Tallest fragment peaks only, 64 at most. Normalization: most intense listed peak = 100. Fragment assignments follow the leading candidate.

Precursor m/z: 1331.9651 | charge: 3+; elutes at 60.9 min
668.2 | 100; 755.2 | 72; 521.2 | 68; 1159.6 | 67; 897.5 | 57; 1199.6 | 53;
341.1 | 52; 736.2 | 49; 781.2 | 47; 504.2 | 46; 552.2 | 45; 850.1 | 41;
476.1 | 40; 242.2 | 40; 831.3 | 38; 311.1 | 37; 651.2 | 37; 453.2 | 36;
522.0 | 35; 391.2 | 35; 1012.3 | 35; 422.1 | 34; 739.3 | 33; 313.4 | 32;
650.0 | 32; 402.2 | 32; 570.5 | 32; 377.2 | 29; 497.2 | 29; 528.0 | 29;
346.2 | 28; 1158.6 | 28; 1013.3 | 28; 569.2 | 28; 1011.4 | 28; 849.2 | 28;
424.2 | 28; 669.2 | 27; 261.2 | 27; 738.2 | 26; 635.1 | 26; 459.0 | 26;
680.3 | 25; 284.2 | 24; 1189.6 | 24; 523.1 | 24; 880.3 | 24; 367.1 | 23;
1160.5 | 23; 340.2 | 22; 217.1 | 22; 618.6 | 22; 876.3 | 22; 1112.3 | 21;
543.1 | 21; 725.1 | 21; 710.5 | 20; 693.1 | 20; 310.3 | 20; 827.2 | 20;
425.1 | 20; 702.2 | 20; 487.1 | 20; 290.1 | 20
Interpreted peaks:
* 377.2 = y3
* 521.2 = y5
* 261.2 = y5^2
* 650.0 = y6
* 781.2 = y7
* 391.2 = y7^2
* 880.3 = y8
* 1011.4 = y9
* 1112.3 = y10
* 1199.6 = y11
* 710.5 = y20^3
* 284.2 = b3
* 341.1 = b4
* 504.2 = b5
* 849.2 = b8
* 1158.6 = b11
* 702.2 = b7-18
* 831.3 = b8-18
ID: GILGYSEEPLVSGDYNGNKNSSTIDALSTMVMEGSMVK 90%
Modified residues: none | Monoisotopic mass: 3992.8693 Da | Matched intensity: 29% | From protein: Glyceraldehyde-3-phosphate dehydrogenase 1 (gapA, P09124) | Protein's organism: Bacillus subtilis | Measured neutral mass: 3992.873 Da | Residues whose order the peaks leave open: G1-L3, S6-E8, P9-V11, S12-N18, K19-L27, G34-S35, M36-K38

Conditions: The sample under study is from Bacillus subtilis subsp. subtilis NCIB 3610 = ATCC 6051 = DSM 10. Sample details: strain: NCIB 3610; material: pellicle biofilm cells; time: 32 h. Peptides were generated by digestion with trypsin. Fragmented by HCD. The fragment scans are low resolution (about ±0.5 m/z).